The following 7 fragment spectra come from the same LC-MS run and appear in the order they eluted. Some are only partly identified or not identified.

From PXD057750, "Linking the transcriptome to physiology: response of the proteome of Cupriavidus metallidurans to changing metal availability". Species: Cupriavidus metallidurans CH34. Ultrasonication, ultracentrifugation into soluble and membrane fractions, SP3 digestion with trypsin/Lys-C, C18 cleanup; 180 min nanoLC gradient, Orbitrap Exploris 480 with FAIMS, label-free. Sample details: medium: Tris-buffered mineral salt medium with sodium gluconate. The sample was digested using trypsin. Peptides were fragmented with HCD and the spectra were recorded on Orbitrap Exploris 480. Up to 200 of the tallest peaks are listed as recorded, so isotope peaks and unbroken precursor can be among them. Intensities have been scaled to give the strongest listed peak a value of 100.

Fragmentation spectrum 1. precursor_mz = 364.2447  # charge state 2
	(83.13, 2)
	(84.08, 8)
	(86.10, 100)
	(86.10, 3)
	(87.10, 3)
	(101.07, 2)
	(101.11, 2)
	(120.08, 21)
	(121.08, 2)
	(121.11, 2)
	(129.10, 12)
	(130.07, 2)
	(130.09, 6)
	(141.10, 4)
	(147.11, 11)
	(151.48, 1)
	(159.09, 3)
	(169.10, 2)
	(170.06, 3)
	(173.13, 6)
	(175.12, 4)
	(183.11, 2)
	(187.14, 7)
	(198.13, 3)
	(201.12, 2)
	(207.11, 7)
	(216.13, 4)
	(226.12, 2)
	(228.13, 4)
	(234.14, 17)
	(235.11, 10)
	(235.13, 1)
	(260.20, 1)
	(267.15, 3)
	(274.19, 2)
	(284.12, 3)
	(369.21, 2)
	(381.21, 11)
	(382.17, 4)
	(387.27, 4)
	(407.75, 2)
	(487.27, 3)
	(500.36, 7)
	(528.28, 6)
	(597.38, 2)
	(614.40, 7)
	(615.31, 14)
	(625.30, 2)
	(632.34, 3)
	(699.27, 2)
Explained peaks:
175.12 y1
274.19 y2
387.27 y3
500.36 y4
614.40 y6
228.13 b3
86.10 imm(L/I)
87.10 imm(L/I) isotope
Leading candidate: LGGLLVR
Certainty: tentative
Not ruled out: GIGLVIR (doubtful)
Another sequence also explains some of the peaks.

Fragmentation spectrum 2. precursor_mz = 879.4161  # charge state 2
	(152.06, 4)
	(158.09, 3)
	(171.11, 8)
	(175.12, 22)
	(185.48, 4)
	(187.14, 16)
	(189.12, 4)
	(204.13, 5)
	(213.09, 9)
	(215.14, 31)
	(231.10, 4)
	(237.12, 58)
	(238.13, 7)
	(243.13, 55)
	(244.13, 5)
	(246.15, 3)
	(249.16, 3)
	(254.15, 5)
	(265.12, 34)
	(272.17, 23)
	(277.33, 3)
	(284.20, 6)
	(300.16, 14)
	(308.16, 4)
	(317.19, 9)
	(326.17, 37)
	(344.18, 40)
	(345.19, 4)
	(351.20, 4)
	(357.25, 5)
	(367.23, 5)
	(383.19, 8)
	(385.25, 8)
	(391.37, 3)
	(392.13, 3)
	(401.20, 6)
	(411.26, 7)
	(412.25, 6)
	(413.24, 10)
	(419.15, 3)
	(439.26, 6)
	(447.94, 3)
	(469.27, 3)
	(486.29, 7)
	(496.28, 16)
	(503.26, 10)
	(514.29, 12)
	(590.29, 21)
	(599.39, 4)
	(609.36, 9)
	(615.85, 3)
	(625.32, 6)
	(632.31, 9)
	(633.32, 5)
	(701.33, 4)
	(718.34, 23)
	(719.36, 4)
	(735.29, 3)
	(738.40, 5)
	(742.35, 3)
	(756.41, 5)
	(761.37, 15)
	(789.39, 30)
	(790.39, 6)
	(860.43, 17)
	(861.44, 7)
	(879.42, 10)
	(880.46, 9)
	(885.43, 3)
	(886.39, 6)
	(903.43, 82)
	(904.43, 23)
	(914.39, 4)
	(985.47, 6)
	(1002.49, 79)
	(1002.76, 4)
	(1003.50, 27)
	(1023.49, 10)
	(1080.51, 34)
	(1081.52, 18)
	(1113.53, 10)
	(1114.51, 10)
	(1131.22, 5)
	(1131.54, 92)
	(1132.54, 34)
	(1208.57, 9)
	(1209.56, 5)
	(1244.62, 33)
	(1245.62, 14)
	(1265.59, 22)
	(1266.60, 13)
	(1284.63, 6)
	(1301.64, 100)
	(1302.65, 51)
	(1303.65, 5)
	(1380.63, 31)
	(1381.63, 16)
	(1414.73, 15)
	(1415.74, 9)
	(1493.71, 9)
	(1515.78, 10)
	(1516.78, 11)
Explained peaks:
175.12 y1
272.17 y2
385.25 y3
632.31 y5
761.37 y6
860.43 y7
1023.49 y8
1080.51 y9
1208.57 y10
1265.59 y11
1380.63 y12
1493.71 y13
265.12 b2
158.09 y1-NH3
237.12 a2
238.13 a2 isotope
633.32 y5 isotope
1081.52 y9 isotope
1209.56 y10 isotope
1266.60 y11 isotope
1381.63 y12 isotope
Leading candidate: TYIN[Deamidated]GQGYVEC[Carbamidomethyl]SLPR
Certainty: fairly confident
Matched intensity: 24%
Backbone bonds with an ion: 12 of 14
Residues the ladder does not order: T1-Y2, C11-S12

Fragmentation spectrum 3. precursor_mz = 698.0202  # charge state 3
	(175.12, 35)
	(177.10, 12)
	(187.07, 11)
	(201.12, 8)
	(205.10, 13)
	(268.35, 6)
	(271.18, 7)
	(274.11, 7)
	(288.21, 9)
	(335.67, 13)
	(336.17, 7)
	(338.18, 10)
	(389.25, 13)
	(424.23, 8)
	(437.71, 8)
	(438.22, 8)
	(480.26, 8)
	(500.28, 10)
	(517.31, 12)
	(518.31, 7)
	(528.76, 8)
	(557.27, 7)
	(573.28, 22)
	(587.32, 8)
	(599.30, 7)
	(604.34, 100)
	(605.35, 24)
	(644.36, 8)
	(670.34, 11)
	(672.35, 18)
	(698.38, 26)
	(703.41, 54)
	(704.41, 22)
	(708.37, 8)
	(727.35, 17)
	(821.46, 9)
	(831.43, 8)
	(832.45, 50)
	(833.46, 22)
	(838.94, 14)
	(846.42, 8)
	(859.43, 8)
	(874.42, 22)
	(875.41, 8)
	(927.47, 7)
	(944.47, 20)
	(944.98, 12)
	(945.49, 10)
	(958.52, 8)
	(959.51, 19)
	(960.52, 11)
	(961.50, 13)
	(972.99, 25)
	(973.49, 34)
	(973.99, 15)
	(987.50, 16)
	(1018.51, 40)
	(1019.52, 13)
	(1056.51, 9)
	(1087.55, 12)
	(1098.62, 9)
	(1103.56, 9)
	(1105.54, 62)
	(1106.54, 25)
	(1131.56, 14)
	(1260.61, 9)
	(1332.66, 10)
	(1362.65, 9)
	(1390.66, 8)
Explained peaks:
175.12 y1
288.21 y2
389.25 y3
517.31 y4
604.34 y5
703.41 y6
832.45 y7
961.50 y8
1018.51 y9
1105.54 y10
944.47 y16++
972.99 y17++
205.10 b2
573.28 b5
672.35 b6
874.42 b7
437.71 b7++
987.50 b8
1131.56 b10
1260.61 b11
271.18 y2-NH3
500.28 y4-NH3
587.32 y5-NH3
1087.55 y10-H2O
1056.51 b9-H2O
528.76 b9-H2O++
557.27 b10-H2O++
177.10 a2
959.51 a8
1103.56 a10
187.07 int(GE)
201.12 int(LS)
438.22 b7++ isotope
518.31 y4 isotope
605.35 y5 isotope
704.41 y6 isotope
833.46 y7 isotope
944.98 y16++ isotope
973.49 y17++ isotope
973.99 y17++ 2nd isotope
1019.52 y9 isotope
1106.54 y10 isotope
Leading candidate: FGPDRVW[Oxidation]LSGEEVSQTIR
Certainty: fairly confident
Matched intensity: 77%
Backbone bonds with an ion: 15 of 17
Residues the ladder does not order: P3-R5

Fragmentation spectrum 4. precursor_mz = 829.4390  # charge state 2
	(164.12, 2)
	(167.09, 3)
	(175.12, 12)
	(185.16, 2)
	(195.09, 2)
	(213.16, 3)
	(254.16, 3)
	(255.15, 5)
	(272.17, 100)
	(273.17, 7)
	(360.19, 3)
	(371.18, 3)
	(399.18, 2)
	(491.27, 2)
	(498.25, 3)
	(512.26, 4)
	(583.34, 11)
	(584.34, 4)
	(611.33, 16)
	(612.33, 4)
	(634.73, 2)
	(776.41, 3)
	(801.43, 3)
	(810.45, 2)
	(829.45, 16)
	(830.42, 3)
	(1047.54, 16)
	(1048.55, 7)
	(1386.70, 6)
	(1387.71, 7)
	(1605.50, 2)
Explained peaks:
175.12 y1
272.17 y2
1047.54 y9
213.16 b2
611.33 b6
1386.70 b13
255.15 y2-NH3
185.16 a2
167.09 int(GH-CO)
195.09 int(GH)
360.19 int(PVY)
273.17 y2 isotope
612.33 b6 isotope
1048.55 y9 isotope
1387.71 b13 isotope
Leading candidate: VIGFGHPVYTISDPR
Certainty: fairly confident
Matched intensity: 74%
Backbone bonds with an ion: 4 of 14
Residues the ladder does not order: V1-I2, G3-H6, P7-D13

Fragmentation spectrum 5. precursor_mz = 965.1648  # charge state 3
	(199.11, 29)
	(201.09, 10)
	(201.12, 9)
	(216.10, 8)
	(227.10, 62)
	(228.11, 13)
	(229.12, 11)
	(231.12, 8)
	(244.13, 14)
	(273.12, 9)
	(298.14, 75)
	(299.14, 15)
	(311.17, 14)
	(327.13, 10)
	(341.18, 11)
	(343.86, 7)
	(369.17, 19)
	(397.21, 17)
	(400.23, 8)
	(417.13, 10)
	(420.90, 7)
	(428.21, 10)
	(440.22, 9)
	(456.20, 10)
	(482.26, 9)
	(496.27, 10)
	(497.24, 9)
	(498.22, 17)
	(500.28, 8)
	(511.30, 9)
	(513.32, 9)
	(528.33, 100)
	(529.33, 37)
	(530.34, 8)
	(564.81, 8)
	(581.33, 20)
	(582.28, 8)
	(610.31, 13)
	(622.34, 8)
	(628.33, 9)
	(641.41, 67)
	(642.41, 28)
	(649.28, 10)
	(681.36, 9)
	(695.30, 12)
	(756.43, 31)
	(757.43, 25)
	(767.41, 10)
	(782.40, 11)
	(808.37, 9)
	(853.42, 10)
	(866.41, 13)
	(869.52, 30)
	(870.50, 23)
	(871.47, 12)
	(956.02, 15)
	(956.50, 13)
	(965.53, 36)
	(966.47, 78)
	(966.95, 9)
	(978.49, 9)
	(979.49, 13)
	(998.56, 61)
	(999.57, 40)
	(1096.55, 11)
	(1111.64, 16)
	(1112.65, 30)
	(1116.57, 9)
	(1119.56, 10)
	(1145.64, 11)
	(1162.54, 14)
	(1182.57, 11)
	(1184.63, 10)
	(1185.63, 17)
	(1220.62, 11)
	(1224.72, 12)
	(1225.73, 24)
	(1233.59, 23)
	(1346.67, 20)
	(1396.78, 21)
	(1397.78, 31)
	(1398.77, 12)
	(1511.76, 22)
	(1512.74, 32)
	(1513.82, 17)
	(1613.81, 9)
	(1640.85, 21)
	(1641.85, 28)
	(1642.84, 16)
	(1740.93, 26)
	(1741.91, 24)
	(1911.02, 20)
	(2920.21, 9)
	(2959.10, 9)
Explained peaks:
528.33 y4
641.41 y5
756.43 y6
869.52 y7
998.56 y8
1111.64 y9
1224.72 y10
1396.78 y12
1640.85 y14
456.20 b5
511.30 y4-NH3
695.30 b8-H2O
428.21 a5
216.10 int(GGT)
298.14 int(PEA)
369.17 int(PEAA)
498.22 int(PEAAE)
299.14 int(PEA) isotope
529.33 y4 isotope
530.34 y4 2nd isotope
642.41 y5 isotope
757.43 y6 isotope
999.57 y8 isotope
1397.78 y12 isotope
1641.85 y14 isotope
1642.84 y14 2nd isotope
Leading candidate: ASPEAAEGGTIGLVEDGDLIEIDIPQRK
Certainty: fairly confident
Matched intensity: 42%
Backbone bonds with an ion: 10 of 27
Residues the ladder does not order: A1-A5, A6-V14, E15-D16, G17-D18, P25-K28

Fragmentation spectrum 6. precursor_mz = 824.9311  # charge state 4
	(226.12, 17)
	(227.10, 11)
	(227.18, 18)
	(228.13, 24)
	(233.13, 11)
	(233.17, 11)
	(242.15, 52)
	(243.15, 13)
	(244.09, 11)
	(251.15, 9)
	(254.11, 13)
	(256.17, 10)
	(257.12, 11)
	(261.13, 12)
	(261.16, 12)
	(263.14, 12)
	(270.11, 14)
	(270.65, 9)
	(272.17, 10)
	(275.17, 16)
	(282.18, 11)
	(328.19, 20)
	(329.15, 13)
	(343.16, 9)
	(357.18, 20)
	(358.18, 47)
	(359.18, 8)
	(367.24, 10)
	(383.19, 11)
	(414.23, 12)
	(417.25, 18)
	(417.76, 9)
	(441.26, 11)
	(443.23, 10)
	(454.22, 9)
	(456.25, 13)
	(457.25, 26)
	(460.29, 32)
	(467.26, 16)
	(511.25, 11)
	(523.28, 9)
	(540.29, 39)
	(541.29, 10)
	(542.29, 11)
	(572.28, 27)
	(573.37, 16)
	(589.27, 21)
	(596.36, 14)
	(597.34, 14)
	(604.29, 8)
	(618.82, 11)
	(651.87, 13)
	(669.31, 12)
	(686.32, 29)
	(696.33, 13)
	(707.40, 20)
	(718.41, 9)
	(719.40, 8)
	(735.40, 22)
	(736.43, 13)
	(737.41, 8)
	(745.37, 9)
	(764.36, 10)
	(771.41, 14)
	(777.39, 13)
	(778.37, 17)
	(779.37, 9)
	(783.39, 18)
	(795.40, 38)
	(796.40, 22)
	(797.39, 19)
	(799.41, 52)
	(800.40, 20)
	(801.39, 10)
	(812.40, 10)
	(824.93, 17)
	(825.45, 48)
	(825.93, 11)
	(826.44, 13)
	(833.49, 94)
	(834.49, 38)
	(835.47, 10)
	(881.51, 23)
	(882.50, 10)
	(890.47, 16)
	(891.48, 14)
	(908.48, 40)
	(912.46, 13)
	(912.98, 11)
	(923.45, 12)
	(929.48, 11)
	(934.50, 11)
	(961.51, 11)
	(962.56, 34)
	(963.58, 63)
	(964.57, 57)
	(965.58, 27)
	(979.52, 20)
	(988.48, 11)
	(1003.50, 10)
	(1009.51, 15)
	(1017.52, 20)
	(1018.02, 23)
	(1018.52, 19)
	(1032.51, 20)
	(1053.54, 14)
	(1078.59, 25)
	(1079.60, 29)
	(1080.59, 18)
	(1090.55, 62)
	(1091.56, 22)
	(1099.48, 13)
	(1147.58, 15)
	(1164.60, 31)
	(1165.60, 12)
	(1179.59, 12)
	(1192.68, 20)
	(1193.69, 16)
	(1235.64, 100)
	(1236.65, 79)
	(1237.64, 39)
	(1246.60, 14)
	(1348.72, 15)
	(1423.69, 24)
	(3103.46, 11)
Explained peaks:
275.17 y3
460.29 y4
573.37 y5
736.43 y6
833.49 y7
417.25 y7++
1235.64 y11
1348.72 y12
912.46 y16++
1017.52 y18++
467.26 b6
696.33 b8
795.40 b9
908.48 b10
979.52 b11
1164.60 b13
719.40 y6-NH3
777.39 b9-H2O
778.37 b9-NH3
890.47 b10-H2O
961.51 b11-H2O
1147.58 b13-NH3
824.93 precursor++++
226.12 int(AGP)
242.15 int(LAG)
257.12 int(AGQ)
282.18 int(PAL)
328.19 int(DVL)
329.15 int(NDV)
343.16 int(LND)
358.18 int(PIM[Oxidation])
457.25 int(VPIM[Oxidation])
511.25 int(PALND)
572.28 int(PIM[Oxidation]VD)
686.32 int(PIM[Oxidation]VDN)
243.15 int(LAG) isotope
359.18 int(PIM[Oxidation]) isotope
834.49 y7 isotope
891.48 b10-H2O isotope
1018.02 y18++ isotope
1018.52 y18++ 2nd isotope
1165.60 b13 isotope
1236.65 y11 isotope
1237.64 y11 2nd isotope
Leading candidate: GAGPALNDVLAGQVPIM[Oxidation]VDNLPSSMPYIK[Carbamidomethyl]AGK
Certainty: tentative

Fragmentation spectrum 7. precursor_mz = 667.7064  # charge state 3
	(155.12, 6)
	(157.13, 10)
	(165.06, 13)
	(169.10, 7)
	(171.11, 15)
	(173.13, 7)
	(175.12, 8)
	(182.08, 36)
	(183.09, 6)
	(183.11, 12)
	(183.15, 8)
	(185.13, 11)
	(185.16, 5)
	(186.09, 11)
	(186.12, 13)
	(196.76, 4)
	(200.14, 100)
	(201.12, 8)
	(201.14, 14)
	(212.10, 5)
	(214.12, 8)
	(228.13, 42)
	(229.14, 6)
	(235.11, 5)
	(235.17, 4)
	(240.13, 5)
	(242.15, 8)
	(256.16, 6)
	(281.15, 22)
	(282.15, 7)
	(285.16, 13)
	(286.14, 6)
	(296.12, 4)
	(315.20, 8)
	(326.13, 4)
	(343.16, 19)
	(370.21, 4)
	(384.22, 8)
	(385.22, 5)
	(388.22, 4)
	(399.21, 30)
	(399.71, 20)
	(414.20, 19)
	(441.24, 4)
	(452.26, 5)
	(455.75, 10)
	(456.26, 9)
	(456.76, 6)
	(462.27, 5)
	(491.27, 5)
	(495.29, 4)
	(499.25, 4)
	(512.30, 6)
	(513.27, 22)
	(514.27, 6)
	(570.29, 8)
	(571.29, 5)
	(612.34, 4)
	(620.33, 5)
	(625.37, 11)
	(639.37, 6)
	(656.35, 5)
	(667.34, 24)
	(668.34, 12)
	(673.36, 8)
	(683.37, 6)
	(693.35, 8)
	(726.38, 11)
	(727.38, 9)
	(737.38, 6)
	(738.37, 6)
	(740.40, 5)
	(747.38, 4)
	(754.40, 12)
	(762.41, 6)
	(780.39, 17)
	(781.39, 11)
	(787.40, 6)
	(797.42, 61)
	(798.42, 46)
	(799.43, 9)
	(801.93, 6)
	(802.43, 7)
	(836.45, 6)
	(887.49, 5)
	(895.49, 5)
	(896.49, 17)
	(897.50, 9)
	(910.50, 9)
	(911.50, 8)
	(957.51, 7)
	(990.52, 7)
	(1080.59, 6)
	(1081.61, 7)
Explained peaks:
175.12 y1
399.21 y3
512.30 y4
625.37 y5
740.40 y6
797.42 y7
896.49 y8
990.52 b9
780.39 y7-NH3
781.39 y7-NH3 isotope
798.42 y7 isotope
799.43 y7 2nd isotope
897.50 y8 isotope
Leading candidate: KDFTNLTVAIVGDILHSR with an M+2 precursor
Certainty: fairly confident
Matched intensity: 23%
Backbone bonds with an ion: 8 of 17
Residues the ladder does not order: K1-A9, H16-S17